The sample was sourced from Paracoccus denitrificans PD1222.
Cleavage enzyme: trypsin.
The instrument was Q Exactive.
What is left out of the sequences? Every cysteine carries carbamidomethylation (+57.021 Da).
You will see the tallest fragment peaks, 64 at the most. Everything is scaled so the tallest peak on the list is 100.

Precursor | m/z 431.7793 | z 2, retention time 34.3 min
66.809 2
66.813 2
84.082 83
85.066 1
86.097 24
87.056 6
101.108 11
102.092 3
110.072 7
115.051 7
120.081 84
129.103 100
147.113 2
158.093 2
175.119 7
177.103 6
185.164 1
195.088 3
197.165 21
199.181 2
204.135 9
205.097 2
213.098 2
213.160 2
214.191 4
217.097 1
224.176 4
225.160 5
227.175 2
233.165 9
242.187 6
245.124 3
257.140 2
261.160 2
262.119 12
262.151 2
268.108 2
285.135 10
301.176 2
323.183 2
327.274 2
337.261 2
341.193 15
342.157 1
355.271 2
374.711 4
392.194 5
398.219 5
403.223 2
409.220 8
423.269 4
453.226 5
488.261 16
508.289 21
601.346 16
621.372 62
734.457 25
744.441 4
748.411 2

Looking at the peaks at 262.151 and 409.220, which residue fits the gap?
The residue mass of phenylalanine (F) is 147.068, which matches the gap of 147.069.

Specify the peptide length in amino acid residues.
7 amino acid residues.

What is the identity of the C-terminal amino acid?
R, arginine.

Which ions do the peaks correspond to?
[(84.082, "imm. K-NH3"), (86.097, "imm. L/I"), (101.108, "a1"), (120.081, "imm. F"), (158.093, "y1-NH3"), (175.119, "y1"), (185.164, "internal IV-CO"), (199.181, "internal II-CO"), (213.160, "internal IV"), (214.191, "a2"), (224.176, "b2-H2O"), (225.160, "b2-NH3"), (227.175, "internal II"), (242.187, "b2"), (245.124, "y2-NH3"), (262.151, "y2"), (327.274, "a3"), (337.261, "b3-H2O"), (355.271, "b3"), (392.194, "y3-NH3"), (409.220, "y3"), (423.269, "precursor-NH3²⁺"), (508.289, "y4"), (621.372, "y5"), (734.457, "y6")]

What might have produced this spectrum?
KIIVFSR, secure
Probable co-eluting peptide: GGFLFHGK [z=2] - b2 115.051, y1 147.113, y2 204.135, b3 262.119, y3 341.193, y4 488.261, y5 601.346, y6 748.411